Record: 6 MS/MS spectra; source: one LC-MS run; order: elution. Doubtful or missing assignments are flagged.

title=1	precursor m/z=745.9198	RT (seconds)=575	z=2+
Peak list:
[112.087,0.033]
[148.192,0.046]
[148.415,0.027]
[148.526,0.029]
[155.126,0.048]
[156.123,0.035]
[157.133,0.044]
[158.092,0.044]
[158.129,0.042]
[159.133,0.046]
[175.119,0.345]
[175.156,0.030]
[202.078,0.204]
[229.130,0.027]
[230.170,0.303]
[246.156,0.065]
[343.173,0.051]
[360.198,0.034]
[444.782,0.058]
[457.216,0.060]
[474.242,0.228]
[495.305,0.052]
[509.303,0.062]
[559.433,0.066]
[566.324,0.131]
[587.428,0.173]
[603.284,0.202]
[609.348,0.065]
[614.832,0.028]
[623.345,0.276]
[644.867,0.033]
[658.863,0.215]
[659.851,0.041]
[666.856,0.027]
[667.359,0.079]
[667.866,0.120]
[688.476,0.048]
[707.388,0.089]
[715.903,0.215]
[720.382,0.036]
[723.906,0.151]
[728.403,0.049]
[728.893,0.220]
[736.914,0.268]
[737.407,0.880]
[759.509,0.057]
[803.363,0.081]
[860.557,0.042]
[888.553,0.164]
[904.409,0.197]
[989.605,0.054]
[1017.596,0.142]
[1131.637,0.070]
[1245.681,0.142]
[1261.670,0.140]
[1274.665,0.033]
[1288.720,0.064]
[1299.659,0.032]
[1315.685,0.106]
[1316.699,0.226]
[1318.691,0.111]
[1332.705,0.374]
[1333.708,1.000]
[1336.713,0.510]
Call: no peptide assigned

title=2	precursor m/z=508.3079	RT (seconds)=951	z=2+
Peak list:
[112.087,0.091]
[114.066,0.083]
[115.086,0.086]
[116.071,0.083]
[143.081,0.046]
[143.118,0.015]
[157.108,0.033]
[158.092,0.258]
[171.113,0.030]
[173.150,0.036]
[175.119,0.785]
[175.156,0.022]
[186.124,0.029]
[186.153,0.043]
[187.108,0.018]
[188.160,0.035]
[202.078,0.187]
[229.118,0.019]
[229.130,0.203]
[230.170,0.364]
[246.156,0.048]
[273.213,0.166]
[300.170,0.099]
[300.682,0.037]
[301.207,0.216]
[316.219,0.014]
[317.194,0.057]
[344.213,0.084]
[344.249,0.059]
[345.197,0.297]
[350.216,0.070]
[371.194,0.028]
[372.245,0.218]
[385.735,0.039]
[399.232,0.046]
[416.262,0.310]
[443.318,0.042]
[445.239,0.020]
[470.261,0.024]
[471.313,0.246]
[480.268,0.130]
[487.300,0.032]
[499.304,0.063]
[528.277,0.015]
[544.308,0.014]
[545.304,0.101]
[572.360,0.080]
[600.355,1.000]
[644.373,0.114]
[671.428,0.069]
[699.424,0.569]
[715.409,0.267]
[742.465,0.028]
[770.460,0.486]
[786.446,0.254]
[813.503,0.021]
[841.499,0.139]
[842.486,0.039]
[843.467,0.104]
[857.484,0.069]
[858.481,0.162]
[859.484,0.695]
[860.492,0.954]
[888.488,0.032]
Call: (tmt)-AAVEVAAR
Certainty: 99%
Assigned peaks: 112.087 immonium R-NH3, 115.086 internal AA-CO, 143.081 internal AA, 143.118 internal AV-CO, 157.108 y1-H2O, 158.092 y1-NH3, 171.113 internal AV, 175.119 y1, 229.118 internal VE, 229.130 y2-NH3, 230.170 intact tag, 246.156 y2, 273.213 a1, 300.170 y3-NH3, 301.207 b1, 317.194 y3, 344.249 a2, 371.194 internal EVAA, 372.245 b2, 399.232 y4-NH3, 416.262 y4, 443.318 a3, 471.313 b3, 499.304 prec-H2O²⁺, 528.277 y5-NH3, 545.304 y5, 572.360 a4, 600.355 b4, 644.373 y6, 671.428 a5, 699.424 b5, 715.409 y7, 742.465 a6, 770.460 b6, 813.503 a7, 841.499 b7

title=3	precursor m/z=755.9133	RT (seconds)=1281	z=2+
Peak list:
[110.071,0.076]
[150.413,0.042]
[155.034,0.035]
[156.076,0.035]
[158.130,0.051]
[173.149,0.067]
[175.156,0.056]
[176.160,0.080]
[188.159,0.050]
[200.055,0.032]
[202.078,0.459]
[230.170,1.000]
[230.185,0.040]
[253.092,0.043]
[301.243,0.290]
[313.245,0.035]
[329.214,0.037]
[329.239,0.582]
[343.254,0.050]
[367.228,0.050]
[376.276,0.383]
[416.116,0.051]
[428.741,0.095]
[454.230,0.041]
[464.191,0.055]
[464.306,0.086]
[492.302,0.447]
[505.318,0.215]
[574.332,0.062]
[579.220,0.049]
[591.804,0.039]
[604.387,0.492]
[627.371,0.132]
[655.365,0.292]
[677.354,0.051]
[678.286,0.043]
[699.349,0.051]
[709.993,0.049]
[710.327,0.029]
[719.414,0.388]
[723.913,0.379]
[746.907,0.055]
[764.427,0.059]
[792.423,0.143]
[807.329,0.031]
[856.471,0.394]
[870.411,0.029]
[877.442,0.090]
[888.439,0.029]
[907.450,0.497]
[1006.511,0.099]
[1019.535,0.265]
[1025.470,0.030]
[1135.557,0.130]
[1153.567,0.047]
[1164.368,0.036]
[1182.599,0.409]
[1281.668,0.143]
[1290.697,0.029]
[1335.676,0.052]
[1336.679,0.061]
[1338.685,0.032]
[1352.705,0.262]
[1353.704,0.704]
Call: (tmt)-VYYHDVEK(tmt)
Certainty: 90%
Assigned peaks: 110.071 immonium H, 230.170 intact tag, 253.092 internal HD, 301.243 a1, 329.239 b1, 376.276 y1, 428.741 y5²⁺, 454.230 b5²⁺, 464.191 internal YYH, 464.306 a2, 492.302 b2, 505.318 y2, 579.220 internal YYHD, 591.804 y7²⁺, 604.387 y3, 627.371 a3, 655.365 b3, 719.414 y4, 746.907 prec-H2O²⁺, 764.427 a4, 792.423 b4, 856.471 y5, 907.450 b5, 1006.511 b6, 1019.535 y6, 1135.557 b7, 1182.599 y7

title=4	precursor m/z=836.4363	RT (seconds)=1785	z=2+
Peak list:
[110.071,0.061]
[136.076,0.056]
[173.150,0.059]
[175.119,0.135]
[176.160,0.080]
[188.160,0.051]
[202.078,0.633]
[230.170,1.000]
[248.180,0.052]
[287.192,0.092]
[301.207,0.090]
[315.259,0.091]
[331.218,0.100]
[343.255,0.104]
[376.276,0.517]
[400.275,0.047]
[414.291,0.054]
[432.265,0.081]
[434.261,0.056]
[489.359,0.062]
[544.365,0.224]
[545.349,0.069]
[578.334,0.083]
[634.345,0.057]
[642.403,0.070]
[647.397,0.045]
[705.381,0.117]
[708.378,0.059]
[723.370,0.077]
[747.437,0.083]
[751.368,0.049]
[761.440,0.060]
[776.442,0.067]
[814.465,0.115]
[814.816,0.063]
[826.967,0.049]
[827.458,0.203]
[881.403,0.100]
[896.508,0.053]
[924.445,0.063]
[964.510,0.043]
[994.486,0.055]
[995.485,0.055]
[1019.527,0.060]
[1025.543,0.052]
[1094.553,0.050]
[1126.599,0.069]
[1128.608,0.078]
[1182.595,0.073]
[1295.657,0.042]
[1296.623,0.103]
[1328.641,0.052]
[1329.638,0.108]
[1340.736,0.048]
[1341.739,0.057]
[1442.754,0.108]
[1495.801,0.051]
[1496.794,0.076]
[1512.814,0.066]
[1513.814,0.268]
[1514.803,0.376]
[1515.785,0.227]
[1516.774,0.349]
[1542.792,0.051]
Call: (tmt)-IYSDTDTSTGLLR as its M+1 isotope
Certainty: 35%
Assigned peaks: 136.076 immonium Y, 175.119 y1, 230.170 intact tag, 315.259 a1, 343.255 b1, 708.378 b4, 747.437 y7, 924.445 b6, 1328.641 y12, 1329.638 y12 13C

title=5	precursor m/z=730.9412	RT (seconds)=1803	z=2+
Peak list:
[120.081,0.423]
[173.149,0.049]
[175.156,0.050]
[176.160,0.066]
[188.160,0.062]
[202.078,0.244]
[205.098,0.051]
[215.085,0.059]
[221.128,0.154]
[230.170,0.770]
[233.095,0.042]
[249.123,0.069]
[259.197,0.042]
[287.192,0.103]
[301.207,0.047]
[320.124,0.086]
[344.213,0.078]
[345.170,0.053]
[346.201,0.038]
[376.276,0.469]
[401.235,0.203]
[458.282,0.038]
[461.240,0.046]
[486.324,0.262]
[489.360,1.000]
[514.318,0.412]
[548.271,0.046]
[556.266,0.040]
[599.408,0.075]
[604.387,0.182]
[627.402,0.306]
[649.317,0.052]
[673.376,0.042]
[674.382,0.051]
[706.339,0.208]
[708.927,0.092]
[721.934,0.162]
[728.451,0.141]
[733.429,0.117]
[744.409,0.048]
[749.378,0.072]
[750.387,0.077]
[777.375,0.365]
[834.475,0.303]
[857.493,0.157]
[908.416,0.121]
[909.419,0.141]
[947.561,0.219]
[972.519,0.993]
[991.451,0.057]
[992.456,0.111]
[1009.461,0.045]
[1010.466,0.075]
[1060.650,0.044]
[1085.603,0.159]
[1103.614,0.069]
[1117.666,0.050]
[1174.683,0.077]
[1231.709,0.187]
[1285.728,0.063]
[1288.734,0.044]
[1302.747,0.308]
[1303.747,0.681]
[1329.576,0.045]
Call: (tmt)-GGGIITEDIK(tmt)
Certainty: 99%
Assigned peaks: 230.170 intact tag, 259.197 a1, 287.192 b1, 344.213 b2, 376.276 y1, 401.235 b3, 486.324 a4, 489.360 y2, 514.318 b4, 599.408 a5, 604.387 y3, 627.402 b5, 721.934 prec-H2O²⁺, 728.451 b6, 733.429 y4, 834.475 y5, 857.493 b7, 947.561 y6, 972.519 b8, 1060.650 y7, 1085.603 b9, 1117.666 y8, 1174.683 y9

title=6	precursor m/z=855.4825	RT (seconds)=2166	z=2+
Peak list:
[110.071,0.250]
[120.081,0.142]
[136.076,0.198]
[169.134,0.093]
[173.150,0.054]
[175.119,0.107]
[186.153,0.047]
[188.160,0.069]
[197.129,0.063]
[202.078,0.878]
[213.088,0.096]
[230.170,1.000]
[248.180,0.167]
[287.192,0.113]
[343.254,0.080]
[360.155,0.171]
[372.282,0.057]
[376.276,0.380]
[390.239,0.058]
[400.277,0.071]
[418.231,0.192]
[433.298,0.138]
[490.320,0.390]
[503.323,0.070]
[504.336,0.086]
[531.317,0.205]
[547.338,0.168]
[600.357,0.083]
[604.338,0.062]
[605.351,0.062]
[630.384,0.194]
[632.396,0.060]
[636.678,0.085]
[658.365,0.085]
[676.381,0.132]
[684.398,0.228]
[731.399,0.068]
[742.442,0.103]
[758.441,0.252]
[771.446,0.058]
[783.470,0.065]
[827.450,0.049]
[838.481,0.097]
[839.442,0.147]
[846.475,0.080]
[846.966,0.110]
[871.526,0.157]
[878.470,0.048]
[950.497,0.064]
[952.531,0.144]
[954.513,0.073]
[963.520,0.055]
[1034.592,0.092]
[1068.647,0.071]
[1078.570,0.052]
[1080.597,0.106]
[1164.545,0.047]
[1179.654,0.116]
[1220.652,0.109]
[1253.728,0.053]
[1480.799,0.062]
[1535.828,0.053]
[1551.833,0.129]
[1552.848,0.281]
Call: (tmt)-GIAEMFAQQGAK(tmt) as its M+1 isotope
Certainty: 85%
Assigned peaks: 120.081 immonium F, 230.170 intact tag, 287.192 b1, 372.282 a2, 376.276 y1, 400.277 b2, 504.336 y3, 600.357 b4, 632.396 y4, 731.399 b5, 878.470 b6

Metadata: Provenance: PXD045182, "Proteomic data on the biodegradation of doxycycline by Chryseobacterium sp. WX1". The material is from Chryseobacterium sp. P567. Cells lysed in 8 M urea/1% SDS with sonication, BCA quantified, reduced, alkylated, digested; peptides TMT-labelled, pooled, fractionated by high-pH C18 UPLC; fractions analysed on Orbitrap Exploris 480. Conditions of this sample: strain: WX1; material: cells; time: 24 h; medium: doxycycline degradation medium. The sample was digested using trypsin. Instrument: Orbitrap Exploris 480, HCD.